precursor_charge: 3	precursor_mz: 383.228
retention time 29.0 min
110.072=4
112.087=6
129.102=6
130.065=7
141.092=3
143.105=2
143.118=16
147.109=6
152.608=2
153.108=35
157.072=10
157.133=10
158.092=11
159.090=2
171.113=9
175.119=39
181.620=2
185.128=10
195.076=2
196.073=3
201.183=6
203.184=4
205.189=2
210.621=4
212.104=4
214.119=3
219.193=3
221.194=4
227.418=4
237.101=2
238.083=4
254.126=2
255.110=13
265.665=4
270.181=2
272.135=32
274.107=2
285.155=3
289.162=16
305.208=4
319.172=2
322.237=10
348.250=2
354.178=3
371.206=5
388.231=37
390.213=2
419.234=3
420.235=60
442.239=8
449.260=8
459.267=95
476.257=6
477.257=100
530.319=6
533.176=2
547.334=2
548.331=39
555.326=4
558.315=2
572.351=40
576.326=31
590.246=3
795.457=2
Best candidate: [+304.2054]-DGVIAVNR
ID confidence: 0.99
Formula: C42[13C]7H86N15[15N]O15
Share of listed intensity explained: 75%
Bond coverage: 7 of 7
Residues whose order the peaks leave open: none
Peak identities:
110.072=4 [unknown]
112.087=6 [imm(R-NH3)]
129.102=6 [unknown]
130.065=7 [unknown]
141.092=3 [unknown]
143.105=2 [unknown]
143.118=16 [internal-AV-CO]
147.109=6 [unknown]
152.608=2 [unknown]
153.108=35 [unknown]
157.072=10 [unknown]
157.133=10 [internal-IA-CO]
158.092=11 [y1-NH3]
159.090=2 [unknown]
171.113=9 [internal-AV]
175.119=39 [y1]
181.620=2 [unknown]
185.128=10 [internal-IA]
195.076=2 [unknown]
196.073=3 [unknown]
201.183=6 [unknown]
203.184=4 [unknown]
205.189=2 [unknown]
210.621=4 [unknown]
212.104=4 [unknown]
214.119=3 [internal-VN]
219.193=3 [unknown]
221.194=4 [unknown]
227.418=4 [unknown]
237.101=2 [unknown]
238.083=4 [unknown]
254.126=2 [unknown]
255.110=13 [unknown]
265.665=4 [unknown]
270.181=2 [internal-GVI]
272.135=32 [y2-NH3]
274.107=2 [unknown]
285.155=3 [internal-AVN]
289.162=16 [y2]
305.208=4 [unknown]
319.172=2 [unknown]
322.237=10 [unknown]
348.250=2 [unknown]
354.178=3 [unknown]
371.206=5 [y3-NH3]
388.231=37 [y3]
390.213=2 [unknown]
419.234=3 [unknown]
420.235=60 [b1]
442.239=8 [y4-NH3]
449.260=8 [unknown]
459.267=95 [y4]
476.257=6 [unknown]
477.257=100 [b2]
530.319=6 [unknown]
533.176=2 [unknown]
547.334=2 [unknown]
548.331=39 [a3]
555.326=4 [y5-NH3]
558.315=2 [b3-H2O]
572.351=40 [y5]
576.326=31 [b3]
590.246=3 [unknown]
795.457=2 [unknown]

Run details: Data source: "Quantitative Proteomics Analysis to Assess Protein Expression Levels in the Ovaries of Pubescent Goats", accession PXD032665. The specimen is from Capra hircus. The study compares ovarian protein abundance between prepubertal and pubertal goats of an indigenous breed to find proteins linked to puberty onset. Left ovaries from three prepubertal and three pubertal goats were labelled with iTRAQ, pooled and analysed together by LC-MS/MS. Conditions of this sample: strain: Anhui white goat; material: ovary; itraq mix: prepubertal and pubertal ovaries. Digestion: trypsin. Data were collected on Q Exactive HF.